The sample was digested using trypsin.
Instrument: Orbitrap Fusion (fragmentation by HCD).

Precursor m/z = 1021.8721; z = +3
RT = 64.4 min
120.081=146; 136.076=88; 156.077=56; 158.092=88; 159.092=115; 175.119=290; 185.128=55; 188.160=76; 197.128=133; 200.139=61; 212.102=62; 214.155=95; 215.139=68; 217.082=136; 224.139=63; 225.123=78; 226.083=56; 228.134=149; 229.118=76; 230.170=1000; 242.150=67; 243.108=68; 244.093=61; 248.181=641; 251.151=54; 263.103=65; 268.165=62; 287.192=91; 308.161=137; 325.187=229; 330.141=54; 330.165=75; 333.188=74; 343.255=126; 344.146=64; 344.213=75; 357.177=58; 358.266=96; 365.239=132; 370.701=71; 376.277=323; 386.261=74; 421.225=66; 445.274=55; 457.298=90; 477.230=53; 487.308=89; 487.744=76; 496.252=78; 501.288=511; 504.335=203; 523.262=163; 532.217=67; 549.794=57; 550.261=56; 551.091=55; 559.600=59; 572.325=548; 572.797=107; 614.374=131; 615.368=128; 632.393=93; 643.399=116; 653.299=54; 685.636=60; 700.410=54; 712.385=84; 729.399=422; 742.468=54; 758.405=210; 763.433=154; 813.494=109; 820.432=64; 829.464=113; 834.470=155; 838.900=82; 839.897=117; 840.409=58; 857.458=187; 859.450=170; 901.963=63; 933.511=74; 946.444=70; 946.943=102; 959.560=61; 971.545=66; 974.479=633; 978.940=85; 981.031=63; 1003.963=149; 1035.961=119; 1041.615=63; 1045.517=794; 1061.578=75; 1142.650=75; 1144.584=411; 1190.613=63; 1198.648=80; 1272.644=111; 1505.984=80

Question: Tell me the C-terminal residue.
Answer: Lysine [K].

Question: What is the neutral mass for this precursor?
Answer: The m/z less the proton mass (1.00728), all multiplied by 3, is 3062.594 Da.

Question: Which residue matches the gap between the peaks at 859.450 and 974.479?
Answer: Gap: 115.029 | Match: aspartate (D) | Residue mass: 115.027

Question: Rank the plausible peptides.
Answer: [TMT6plex]-NLDWTDAVQLTALVMSNQAMQQK[TMT6plex] (very strong, 99%)

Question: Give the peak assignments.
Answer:
230.17,intact tag
1045.52,b7
974.48,b6
572.33,b3
1144.58,b8
376.28,y1
758.41,b4
504.34,y2
859.45,b5
834.47,y5
763.43,y4
615.37,y3-NH3
159.09,Imm-W
1272.64,b9
358.27,y1-H2O
632.39,y3
457.30,b2
487.31,y2-NH3
344.21,b1
330.14,int(SNQ)

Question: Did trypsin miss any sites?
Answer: It has none.

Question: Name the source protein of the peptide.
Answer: Similar to human chromosome 19 open reading frame 12 (C1h19orf12, D3ZWS2), residues 102 to 124 (shared; other genes: 1).